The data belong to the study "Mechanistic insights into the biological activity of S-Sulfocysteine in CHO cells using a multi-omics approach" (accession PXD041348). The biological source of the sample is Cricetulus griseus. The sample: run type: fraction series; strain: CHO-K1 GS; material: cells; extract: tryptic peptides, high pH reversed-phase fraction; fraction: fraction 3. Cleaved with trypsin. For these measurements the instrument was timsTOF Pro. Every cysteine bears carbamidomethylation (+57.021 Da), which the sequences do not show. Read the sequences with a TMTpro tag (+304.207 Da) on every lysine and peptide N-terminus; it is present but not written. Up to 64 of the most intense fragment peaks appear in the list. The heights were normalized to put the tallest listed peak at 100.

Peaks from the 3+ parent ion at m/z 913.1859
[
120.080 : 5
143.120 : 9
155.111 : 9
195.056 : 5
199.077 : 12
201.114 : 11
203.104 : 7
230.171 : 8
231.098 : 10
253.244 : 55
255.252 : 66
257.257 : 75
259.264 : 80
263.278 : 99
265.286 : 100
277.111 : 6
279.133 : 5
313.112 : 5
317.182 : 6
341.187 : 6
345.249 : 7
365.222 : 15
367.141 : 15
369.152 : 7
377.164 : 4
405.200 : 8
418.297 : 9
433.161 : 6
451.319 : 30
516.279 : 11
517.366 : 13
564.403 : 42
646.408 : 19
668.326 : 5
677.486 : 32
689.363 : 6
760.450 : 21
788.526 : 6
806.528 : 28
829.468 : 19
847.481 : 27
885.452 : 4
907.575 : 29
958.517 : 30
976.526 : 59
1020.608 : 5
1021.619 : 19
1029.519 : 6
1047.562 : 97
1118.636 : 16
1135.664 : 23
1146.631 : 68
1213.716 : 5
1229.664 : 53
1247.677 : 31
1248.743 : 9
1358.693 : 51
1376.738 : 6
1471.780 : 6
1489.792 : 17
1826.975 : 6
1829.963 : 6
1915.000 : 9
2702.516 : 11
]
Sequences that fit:
* IVENSEAVTEILNNTELLK (prob. 99%)
Modifications: only the fixed ones; Elemental formula: C108[13C]14H207N25[15N]4O40; Calculated monoisotopic mass: 2736.5406 Da; Intensity explained: 49%; Cleavages seen: 17 of 18; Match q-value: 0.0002; Neutral mass: 2736.536 Da; Residues whose order the peaks leave open: E10-I11
Assigned peaks: int TE-CO = 203.104, int TE = 231.098, b1 = 418.297, y1 = 451.319, b2 = 517.366, y2 = 564.403, b3 = 646.408, y3 = 677.486, b4 = 760.450, y4-H2O = 788.526, y4 = 806.528, b5-H2O = 829.468, b5 = 847.481, y5 = 907.575, b6-H2O = 958.517, b6 = 976.526, y6 = 1021.619, b7 = 1047.562, y7-NH3 = 1118.636, y7 = 1135.664, b8 = 1146.631, b9-H2O = 1229.664, b9 = 1247.677, y8 = 1248.743, b11-H2O = 1471.780, b11 = 1489.792, b15-NH3 = 1915.000